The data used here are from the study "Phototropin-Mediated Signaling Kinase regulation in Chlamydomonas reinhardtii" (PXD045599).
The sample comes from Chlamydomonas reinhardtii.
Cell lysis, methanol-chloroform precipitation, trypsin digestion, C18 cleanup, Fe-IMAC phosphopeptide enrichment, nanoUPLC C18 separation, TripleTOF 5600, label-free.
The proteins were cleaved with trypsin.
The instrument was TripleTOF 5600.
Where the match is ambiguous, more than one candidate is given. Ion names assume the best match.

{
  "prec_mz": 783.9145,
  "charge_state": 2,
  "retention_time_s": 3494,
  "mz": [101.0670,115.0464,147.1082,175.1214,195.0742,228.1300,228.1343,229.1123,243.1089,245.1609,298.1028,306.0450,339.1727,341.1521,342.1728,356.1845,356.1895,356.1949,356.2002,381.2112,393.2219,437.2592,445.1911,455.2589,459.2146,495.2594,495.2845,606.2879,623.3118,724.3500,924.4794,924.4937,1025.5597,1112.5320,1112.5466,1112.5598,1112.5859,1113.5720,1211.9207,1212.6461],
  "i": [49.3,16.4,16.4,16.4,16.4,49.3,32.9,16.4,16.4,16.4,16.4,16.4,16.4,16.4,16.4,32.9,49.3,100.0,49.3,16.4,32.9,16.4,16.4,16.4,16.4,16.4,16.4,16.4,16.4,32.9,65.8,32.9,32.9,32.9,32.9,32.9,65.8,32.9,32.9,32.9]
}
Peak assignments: y3 381.2112 | y4 495.2594 | y5 623.3118 | y6 724.3500 | y8 924.4794 | y10 1112.5598 | b2 228.1343 | b3 356.1949 | b4 455.2589 | y5-NH3 606.2879 | b3-NH3 339.1727 | b4-H2O 437.2592 | y10 13C 1113.5720
Best hit: LNQVSTSLTQNSFK
Confidence in the match: 0.99
Matched intensity: 35%
Backbone bonds with an ion: 8 of 13
Order not fixed by the main ion series: L1-N2, S5-T6, S7-L8, S12-K14